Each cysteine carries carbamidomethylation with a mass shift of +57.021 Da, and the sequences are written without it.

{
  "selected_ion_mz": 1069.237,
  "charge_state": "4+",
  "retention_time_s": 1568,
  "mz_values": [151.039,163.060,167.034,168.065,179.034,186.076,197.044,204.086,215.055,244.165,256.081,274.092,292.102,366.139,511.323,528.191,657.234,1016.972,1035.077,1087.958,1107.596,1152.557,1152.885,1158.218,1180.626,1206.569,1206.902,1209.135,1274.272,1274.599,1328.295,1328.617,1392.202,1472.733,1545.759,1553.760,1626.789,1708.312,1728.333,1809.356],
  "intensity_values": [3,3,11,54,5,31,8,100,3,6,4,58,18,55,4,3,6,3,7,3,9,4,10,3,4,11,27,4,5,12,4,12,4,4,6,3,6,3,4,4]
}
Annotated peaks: no ion series assigned
Likeliest peptide: none found

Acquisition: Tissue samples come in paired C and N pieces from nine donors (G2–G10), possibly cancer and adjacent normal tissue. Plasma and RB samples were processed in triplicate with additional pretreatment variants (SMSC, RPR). Peptides were produced with trypsin as the protease. MS2 fragmentation method: HCD.